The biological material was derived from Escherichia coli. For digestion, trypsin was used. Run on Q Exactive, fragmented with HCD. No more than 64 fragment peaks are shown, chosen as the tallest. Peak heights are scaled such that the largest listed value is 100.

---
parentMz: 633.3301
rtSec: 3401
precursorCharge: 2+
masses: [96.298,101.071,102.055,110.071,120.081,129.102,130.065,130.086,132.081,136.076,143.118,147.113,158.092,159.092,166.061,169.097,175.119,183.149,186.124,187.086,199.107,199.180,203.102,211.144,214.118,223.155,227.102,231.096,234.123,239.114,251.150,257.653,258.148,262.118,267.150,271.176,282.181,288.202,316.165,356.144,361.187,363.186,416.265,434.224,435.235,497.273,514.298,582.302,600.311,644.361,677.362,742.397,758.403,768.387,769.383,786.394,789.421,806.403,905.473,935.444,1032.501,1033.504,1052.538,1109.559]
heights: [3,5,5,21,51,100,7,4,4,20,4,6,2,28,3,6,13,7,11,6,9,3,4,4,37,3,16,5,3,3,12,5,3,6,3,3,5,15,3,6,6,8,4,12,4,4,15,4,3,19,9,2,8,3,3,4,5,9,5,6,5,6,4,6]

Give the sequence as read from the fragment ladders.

The neutral mass is 1264.646 Da for the 2+ precursor at m/z 633.3301.

y ladder, starting at 19.018 for water plus a proton, read from the C-terminus:
y1 147.113: +128.095 = K
y3 363.186: +216.073 = possibly D + T, or E + S (order not shown)
y4 434.224: +71.038 = A
y6 644.361: +210.137 = possibly L/I + P (order not shown)
y7 758.403: +114.042 = N
y8 905.473: +147.070 = F
y9 1052.538: +147.065 = F
y10 1109.559: +57.021 = G
MH+ exceeds the last y ion by 156.09, corresponding to V with the terminal +57.02

b series from the N-terminal end, starting value H+ (1.007):
b2 214.118: +213.111 = possibly G + R, or N + V (order not shown)
b3 361.187: +147.069 = F

Partial sequence: [+57.0215]-VGFFN<gap 210.137>A<gap 216.073>K.

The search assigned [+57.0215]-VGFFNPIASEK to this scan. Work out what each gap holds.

210.137 = PI (calculated 210.137)
216.073 = SE (calculated 216.075)
Its calculated mass is 1264.645 Da, and the precursor gives 1264.646.

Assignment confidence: strong
Peak labels: y1 = 147.11, y3 = 363.19, y4 = 434.22, y6 = 644.36, y7 = 758.40, y8 = 905.47, y9 = 1052.54, y10 = 1109.56, b2 = 214.12, b3 = 361.19, y1-NH3 = 130.09, y2-H2O = 258.15, a1 = 129.10, a2 = 186.12, internal-PI-CO = 183.15, internal-PI = 211.14, internal-FN-CO = 234.12, internal-FN = 262.12, internal-PIA = 282.18, immonium E = 102.06, immonium F = 120.08